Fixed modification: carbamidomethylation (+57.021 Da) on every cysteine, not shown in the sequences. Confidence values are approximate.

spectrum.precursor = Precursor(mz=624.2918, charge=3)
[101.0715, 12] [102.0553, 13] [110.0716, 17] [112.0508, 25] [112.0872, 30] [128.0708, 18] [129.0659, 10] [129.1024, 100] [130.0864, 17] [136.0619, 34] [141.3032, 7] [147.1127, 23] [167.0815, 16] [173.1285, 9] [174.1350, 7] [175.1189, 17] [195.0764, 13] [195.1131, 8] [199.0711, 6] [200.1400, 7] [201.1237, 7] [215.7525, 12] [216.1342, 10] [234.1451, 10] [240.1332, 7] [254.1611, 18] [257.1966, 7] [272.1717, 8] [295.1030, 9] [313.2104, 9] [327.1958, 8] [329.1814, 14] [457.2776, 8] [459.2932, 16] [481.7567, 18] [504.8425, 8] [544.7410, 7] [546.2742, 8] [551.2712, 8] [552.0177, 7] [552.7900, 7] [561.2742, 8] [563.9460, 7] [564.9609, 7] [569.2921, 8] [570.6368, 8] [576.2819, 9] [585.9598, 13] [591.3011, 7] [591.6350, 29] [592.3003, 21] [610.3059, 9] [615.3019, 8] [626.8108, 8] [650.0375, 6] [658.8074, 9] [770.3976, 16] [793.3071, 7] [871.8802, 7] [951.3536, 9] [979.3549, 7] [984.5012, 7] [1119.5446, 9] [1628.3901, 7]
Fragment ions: 147.1127: y1 +K; 234.1451: y2 +S; 459.2932: y4 +PK; 871.8802: y15++; 257.1966: b2 +KK; 129.1024: b2++; 457.2776: b4 +AE; 770.3976: b7 +PSE; 984.5012: b9 +VD; 130.0864: y1-NH3; 216.1342: y2-H2O; 658.8074: y12-H3PO4++; 591.6350: precursor-H3PO4+++; 329.1814: int(KAE); 102.0553: imm E
Ranked matches:
1. KKAEPSEVDM[+15.9949]NS[+79.9663]PKSK (0.99)
Modified residues: oxidation on M10 and phosphorylation on S12
Explained intensity: 35%
Cleavages seen: 8 of 15
Species: Homo sapiens

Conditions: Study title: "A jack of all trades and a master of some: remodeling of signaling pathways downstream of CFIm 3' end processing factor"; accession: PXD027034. Sample organism: Homo sapiens. Experimental condition: material: cultured cells (cell line). What were the spectra measured on? Q Exactive HF.